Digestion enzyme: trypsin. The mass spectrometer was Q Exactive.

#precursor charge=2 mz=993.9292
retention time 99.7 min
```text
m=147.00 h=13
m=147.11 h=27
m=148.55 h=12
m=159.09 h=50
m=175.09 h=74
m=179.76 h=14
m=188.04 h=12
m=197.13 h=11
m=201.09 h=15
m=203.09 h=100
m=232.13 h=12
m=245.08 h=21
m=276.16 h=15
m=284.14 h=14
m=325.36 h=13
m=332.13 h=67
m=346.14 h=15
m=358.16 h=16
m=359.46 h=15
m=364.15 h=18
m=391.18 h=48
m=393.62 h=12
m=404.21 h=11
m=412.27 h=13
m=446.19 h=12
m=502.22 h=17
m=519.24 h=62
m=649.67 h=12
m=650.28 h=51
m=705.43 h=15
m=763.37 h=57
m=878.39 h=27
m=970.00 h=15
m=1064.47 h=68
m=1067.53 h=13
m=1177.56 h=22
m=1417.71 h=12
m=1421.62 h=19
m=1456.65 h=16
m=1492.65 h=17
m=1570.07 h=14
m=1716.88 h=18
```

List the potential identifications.
MAEYADELWDLMQDEK 99%

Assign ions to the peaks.
b2 = 203.09, a2 = 175.09, y8 = 1064.47, b3 = 332.13, y4 = 519.24, y6 = 763.37, y5 = 650.28, immonium W = 159.09, y3 = 391.18, y1 = 147.11, y7 = 878.39, y9 = 1177.56, int DE = 245.08, y11 = 1421.62, int AEY = 364.15, y12 = 1492.65, y4-NH3 = 502.22, int DEL = 358.16, y2 = 276.16, int AE = 201.09, int AEY-H2O = 346.14

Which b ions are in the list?
b2 and b3.